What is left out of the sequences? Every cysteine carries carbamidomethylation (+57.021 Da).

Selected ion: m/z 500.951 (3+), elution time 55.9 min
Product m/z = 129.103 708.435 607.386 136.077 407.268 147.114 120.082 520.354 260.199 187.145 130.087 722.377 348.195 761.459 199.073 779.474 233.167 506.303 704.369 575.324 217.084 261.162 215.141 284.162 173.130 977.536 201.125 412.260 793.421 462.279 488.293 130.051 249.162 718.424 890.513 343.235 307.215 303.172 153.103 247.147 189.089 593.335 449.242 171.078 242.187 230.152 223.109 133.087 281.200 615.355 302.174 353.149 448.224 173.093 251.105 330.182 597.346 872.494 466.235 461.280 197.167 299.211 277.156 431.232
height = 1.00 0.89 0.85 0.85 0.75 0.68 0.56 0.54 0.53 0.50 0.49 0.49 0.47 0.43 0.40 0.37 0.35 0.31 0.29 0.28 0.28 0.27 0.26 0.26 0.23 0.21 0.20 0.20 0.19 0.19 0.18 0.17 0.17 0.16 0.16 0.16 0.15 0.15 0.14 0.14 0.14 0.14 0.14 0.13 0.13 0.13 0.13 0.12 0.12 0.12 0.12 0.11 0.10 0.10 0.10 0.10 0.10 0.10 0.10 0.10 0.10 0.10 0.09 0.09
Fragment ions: 147.114 is y1, 260.199 is y2, 407.268 is y3, 520.354 is y4, 607.386 is y5, 708.435 is y6, 779.474 is y7, 230.152 is b2, 343.235 is b3, 506.303 is b4, 593.335 is b5, 722.377 is b6, 793.421 is b7, 129.103 is y1-H2O, 130.087 is y1-NH3, 242.187 is y2-H2O, 761.459 is y7-H2O, 890.513 is y8-H2O, 977.536 is y9-H2O, 488.293 is b4-H2O, 575.324 is b5-H2O, 704.369 is b6-H2O, 171.078 is TS-H2O internal, 173.093 is AT internal, 173.130 is SL-CO internal, 187.145 is TL-CO internal, 189.089 is TS internal, 199.073 is SE-H2O internal, 201.125 is SL internal, 215.141 is TL internal, 217.084 is SE internal, 223.109 is YS-CO internal, 233.167 is LF-CO internal, 249.162 is LY-CO internal, 251.105 is YS internal, 261.162 is LF internal, 277.156 is LY internal, 284.162 is TSL-H2O internal, 302.174 is TSL internal, 330.182 is SLF-H2O internal, 348.195 is SLF internal, 449.242 is TSLF internal, 461.280 is SLFI internal, 120.082 is immonium F, 136.077 is immonium Y
Best candidate: KTLYSEATSLFIK
Match probability: 99%
PTMs: none
Chemical formula: C70H113N15O21
Theoretical neutral mass: 1499.8235 Da
Explained intensity: 86%
Precursor neutral mass: 1499.831 Da
Residues whose order the peaks leave open: K1-T2

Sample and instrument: Organism: Homo sapiens. MS/MS fragmentation: HCD.